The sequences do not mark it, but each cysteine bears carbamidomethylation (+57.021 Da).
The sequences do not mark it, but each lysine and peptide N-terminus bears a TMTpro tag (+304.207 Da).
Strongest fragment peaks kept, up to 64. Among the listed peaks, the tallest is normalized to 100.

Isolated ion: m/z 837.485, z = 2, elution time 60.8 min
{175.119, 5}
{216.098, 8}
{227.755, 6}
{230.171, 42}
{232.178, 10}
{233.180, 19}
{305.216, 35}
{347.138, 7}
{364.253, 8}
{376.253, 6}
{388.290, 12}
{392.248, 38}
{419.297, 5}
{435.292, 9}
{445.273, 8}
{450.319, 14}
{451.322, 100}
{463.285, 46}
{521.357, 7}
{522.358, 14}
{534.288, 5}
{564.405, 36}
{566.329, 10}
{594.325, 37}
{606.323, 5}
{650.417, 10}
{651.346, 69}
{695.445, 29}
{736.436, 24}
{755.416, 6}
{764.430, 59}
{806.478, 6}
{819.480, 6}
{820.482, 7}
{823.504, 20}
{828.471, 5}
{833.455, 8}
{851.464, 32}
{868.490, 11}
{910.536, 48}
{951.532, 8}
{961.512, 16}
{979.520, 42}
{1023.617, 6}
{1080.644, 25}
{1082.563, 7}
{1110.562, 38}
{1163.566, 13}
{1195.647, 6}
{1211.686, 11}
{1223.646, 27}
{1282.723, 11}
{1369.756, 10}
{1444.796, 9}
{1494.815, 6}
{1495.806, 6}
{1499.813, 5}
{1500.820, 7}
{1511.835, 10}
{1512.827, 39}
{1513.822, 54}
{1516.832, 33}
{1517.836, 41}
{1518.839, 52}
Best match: SAMGISQMLK 99%
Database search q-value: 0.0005
Protein match: Arginine--tRNA ligase, cytoplasmic (RARS1, P54136)
Position in protein: 117-126
Peptide ends: one end was not made by the enzyme
Order not fixed by the main ion series: none
Peak assignments: 216.098 = int(SQ), 305.216 = intact tag, 347.138 = int(SQM), 364.253 = a1, 392.248 = b1, 435.292 = a2, 445.273 = b2-H2O, 451.322 = y1, 463.285 = b2, 564.405 = y2, 566.329 = a3, 594.325 = b3, 651.346 = b4, 695.445 = y3, 736.436 = a5, 764.430 = b5, 806.478 = y4-NH3, 823.504 = y4, 828.471 = parent-H2O 2+, 833.455 = b6-H2O, 851.464 = b6, 910.536 = y5, 951.532 = a7, 961.512 = b7-H2O, 979.520 = b7, 1023.617 = y6, 1080.644 = y7, 1082.563 = a8, 1110.562 = b8, 1195.647 = a9, 1211.686 = y8, 1223.646 = b9, 1282.723 = y9

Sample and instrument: Sample species: Homo sapiens. Sample conditions: material: cells. enzyme=trypsin. MS/MS fragmentation: HCD.